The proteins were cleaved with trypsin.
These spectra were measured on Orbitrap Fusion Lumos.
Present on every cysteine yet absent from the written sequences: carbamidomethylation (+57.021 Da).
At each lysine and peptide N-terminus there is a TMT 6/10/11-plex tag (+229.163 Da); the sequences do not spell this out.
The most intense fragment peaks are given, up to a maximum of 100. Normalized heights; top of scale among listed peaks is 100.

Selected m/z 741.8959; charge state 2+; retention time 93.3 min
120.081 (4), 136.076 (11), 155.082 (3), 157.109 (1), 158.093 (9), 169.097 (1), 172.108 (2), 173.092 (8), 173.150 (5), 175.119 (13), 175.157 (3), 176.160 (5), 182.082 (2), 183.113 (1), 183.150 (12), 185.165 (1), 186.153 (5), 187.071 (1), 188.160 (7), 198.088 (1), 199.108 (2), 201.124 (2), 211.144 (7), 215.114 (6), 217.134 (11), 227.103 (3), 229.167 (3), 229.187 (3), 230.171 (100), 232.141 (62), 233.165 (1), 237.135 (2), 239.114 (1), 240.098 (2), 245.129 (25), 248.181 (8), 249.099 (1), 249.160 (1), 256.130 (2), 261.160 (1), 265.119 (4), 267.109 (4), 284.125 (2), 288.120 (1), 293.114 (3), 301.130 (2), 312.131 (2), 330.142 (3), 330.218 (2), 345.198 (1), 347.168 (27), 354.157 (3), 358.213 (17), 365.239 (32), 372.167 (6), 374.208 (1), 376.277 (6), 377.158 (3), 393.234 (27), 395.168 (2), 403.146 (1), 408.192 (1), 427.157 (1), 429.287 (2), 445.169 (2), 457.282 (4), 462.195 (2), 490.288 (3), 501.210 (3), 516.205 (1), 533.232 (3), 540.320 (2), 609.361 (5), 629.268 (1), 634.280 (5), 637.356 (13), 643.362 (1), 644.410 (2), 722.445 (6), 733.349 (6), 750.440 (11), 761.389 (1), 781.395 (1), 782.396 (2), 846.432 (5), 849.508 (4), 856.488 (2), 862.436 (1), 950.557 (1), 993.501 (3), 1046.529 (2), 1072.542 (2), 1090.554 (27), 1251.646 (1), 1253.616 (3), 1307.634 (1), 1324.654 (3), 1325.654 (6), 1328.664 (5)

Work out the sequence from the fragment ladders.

The precursor at m/z 741.8959 with charge 2+ has a neutral mass of 1481.777 Da.

y-ion series, C-terminus onward, starting at 19.018 (water plus a proton):
y1 175.119: +156.101 = R
y2 232.141: +57.022 = G
y3 347.168: +115.027 = D
y4 462.195: +115.027 = D
y5 533.232: +71.037 = A
y6 634.280: +101.048 = T
y7 733.349: +99.069 = V
y8 846.432: +113.083 = L/I
y9 993.501: +147.069 = F
y10 1090.554: +97.053 = P
Difference between MH+ and the last y ion: 392.23 = Y with the terminal +229.16

b ladder, starting at 1.007 for a proton, read from the N-terminus:
b1 393.234: +392.227 = Y with the terminal +229.16
b2 490.288: +97.054 = P
b3 637.356: +147.068 = F
b4 750.440: +113.084 = L/I
b5 849.508: +99.068 = V
b6 950.557: +101.049 = T
b? 1251.646: +301.089 = possibly D + W (order not shown)
Difference between MH+ less water and the last b ion: 213.13 = possibly G + R, or N + V (order not shown)

Result: YPFIVTADDGR, 1481.772 Da (calculated). Caveat: nothing in these steps tells L from I.

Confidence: almost certain, 99%
Annotation: immonium F = 120.081, immonium Y = 136.076, int(TA-H2O) = 155.082, y1-H2O = 157.109, y1-NH3 = 158.093, int(TA) = 173.092, y1 = 175.119, int(VT-H2O) = 183.113, int(AD) = 187.071, int(VT) = 201.124, y2-NH3 = 215.114, int(PF-CO) = 217.134, tag ion = 230.171, y2 = 232.141, int(FI-CO) = 233.165, int(PF) = 245.129, int(FI) = 261.160, int(TAD) = 288.120, y3-NH3 = 330.142, y3 = 347.168, int(PFI) = 358.213, a1 = 365.239, b1 = 393.234, int(TADD) = 403.146, y4-NH3 = 445.169, int(PFIV) = 457.282, y4 = 462.195, b2 = 490.288, y5-NH3 = 516.205, y5 = 533.232, a3 = 609.361, y6 = 634.280, b3 = 637.356, a4 = 722.445, y7 = 733.349, b4 = 750.440, y8 = 846.432, b5 = 849.508, b6 = 950.557, y9 = 993.501, y10-H2O = 1072.542, y10 = 1090.554, b9 = 1251.646